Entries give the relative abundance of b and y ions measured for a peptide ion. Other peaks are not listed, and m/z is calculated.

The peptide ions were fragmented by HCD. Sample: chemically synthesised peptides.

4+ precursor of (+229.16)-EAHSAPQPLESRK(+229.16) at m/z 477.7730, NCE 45
peak 284.1581 / 44.0 b(3)(2+)
peak 310.2081 / 16.0 y(3)(2+)
peak 327.6741 / 21.0 b(4)(2+)
peak 359.2128 / 62.0 b(1)
peak 363.1926 / 4.0 b(5)(2+)
peak 374.7294 / 1.0 y(4)(2+)
peak 376.2757 / 24.0 y(1)
peak 430.2499 / 100.0 b(2)
peak 479.7978 / 33.0 y(6)(2+)
peak 543.8271 / 5.0 y(7)(2+)
peak 567.3088 / 17.0 b(3)
peak 592.3535 / 10.0 y(8)(2+)
peak 619.4089 / 5.0 y(3)
peak 627.8720 / 1.0 y(9)(2+)
peak 654.3409 / 11.0 b(4)
peak 725.3780 / 4.0 b(5)
peak 748.4515 / 2.0 y(4)
peak 861.5355 / 2.0 y(5)
peak 958.5883 / 18.0 y(6)
peak 1086.6469 / 2.0 y(7)

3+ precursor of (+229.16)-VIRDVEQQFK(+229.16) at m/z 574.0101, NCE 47
peak 299.7155 / 9.0 b(3)(2+)
peak 329.2386 / 48.0 b(1)
peak 357.2290 / 36.0 b(4)(2+)
peak 376.2757 / 100.0 y(1)
peak 442.3227 / 33.0 b(2)
peak 471.2845 / 10.0 b(6)(2+)
peak 523.3442 / 38.0 y(2)
peak 535.3138 / 12.0 b(7)(2+)
peak 598.4238 / 3.0 b(3)
peak 599.3431 / 6.0 b(8)(2+)
peak 651.4027 / 12.0 y(3)
peak 713.4507 / 8.0 b(4)
peak 779.4613 / 6.0 y(4)
peak 941.5618 / 8.0 b(6)
peak 1069.6204 / 6.0 b(7)

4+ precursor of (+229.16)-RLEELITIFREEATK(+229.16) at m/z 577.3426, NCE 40
peak 193.6393 / 14.0 b(1)(2+)
peak 250.1813 / 4.0 b(2)(2+)
peak 314.7026 / 24.0 b(3)(2+)
peak 376.2757 / 42.0 y(1)
peak 379.2239 / 74.0 b(4)(2+)
peak 386.2713 / 6.0 b(1)
peak 435.7660 / 50.0 b(5)(2+)
peak 477.3234 / 37.0 y(2)
peak 481.7770 / 3.0 y(6)(2+)
peak 492.3080 / 32.0 b(6)(2+)
peak 500.9749 / 4.0 b(10)(3+)
peak 542.8318 / 59.0 b(7)(2+)
peak 543.9890 / 4.0 b(11)(3+)
peak 548.3605 / 38.0 y(3)
peak 555.3113 / 27.0 y(7)(2+)
peak 587.0032 / 9.0 b(12)(3+)
peak 599.3738 / 23.0 b(8)(2+)
peak 611.8533 / 29.0 y(8)(2+)
peak 628.3979 / 6.0 b(3)
peak 662.3771 / 100.0 y(9)(2+)
peak 672.9081 / 5.0 b(9)(2+)
peak 677.4031 / 18.0 y(4)
peak 718.9192 / 45.0 y(10)(2+)
peak 750.9586 / 3.0 b(10)(2+)
peak 757.4406 / 22.0 b(4)
peak 775.4612 / 26.0 y(11)(2+)
peak 806.4457 / 24.0 y(5)
peak 839.9825 / 11.0 y(12)(2+)
peak 870.5247 / 16.0 b(5)
peak 880.0012 / 6.0 b(12)(2+)
peak 904.5038 / 7.0 y(13)(2+)
peak 915.5198 / 5.0 b(13)(2+)
peak 961.0458 / 5.0 y(14)(2+)
peak 966.0436 / 5.0 b(14)(2+)
peak 983.6087 / 7.0 b(6)
peak 1084.6564 / 9.0 b(7)
peak 1197.7405 / 5.0 b(8)